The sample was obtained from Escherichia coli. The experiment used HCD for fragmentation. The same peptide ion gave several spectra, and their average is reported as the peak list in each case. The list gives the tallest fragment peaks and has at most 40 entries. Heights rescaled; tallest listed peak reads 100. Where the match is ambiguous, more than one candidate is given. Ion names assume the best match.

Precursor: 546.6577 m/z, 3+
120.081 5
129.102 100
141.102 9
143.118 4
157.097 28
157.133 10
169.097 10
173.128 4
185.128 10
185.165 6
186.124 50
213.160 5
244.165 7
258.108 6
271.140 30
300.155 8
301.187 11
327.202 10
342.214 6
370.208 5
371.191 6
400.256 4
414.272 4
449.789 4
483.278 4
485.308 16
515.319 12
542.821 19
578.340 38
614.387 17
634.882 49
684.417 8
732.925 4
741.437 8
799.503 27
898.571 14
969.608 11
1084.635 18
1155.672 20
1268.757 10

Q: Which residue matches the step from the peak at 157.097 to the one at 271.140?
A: gap=114.043; residue=asparagine (N); residue mass=114.043

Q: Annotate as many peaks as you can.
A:
y3 +PKG	301.19
y8	799.50
y8(2+)	400.26
y9 +V	898.57
y9(2+)	449.79
y10 +A	969.61
y10(2+)	485.31
y11 +D	1084.64
y11(2+)	542.82
y12 +A	1155.67
y12(2+)	578.34
y13 +L	1268.76
y13(2+)	634.88
y14(2+) +V	684.42
y15(2+) +N	741.44
b2 +GV	157.10
b3 +N	271.14
b4 +V	370.21
y2-18	186.12
y7-18(2+)	327.20
y15-17(2+)	732.93
a2	129.10
a4	342.21
int LA-28	157.13
int LA	185.13
int VL-28	185.17
int VL	213.16
int ADA	258.11
int LAD	300.16
int LADA	371.19

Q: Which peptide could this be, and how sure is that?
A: GVNVLADAVKVTLGPKG, confident

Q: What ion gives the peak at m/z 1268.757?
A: The peak at m/z 1268.757 is the ion y13, which here means the last 13 residues (LADAVKVTLGPKG), charge 1+.

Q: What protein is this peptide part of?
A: Chaperonin GroEL (groEL, P0A6F5), residues 19 to 35.